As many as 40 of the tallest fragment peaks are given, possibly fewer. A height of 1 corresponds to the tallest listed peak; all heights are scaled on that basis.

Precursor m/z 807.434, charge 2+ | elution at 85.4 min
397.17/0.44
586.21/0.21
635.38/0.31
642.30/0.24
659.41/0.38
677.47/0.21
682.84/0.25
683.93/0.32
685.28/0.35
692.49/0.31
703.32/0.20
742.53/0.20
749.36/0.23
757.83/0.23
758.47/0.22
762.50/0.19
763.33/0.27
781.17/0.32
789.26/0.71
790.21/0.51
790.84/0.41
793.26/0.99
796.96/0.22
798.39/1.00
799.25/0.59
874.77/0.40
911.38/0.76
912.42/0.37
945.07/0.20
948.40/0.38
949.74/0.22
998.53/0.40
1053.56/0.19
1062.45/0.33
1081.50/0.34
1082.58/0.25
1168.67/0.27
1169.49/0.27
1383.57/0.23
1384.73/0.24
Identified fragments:
635.38 → y5
911.38 → y7 +IY
1081.50 → y9 +GI
1168.67 → y10 +S
1383.57 → y13 +GGT
692.49 → y13 2+
757.83 → y14 2+ +M
703.32 → b8
685.28 → b8-H2O
912.42 → y7 M+1
1082.58 → y9 M+1
1384.73 → y13 M+1
Proposed sequence: VMGGTSGIIYDILFK
Match confidence: very strong
Explained intensity: 27% | Bond coverage: 6 of 14 | Residues whose order the peaks leave open: G3-T5, G7-I8, I9-Y10, D11-K15

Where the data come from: Protein digestion was performed with trypsin. How were the ions fragmented? By CID. Fragment m/z values are accurate only to about 0.5.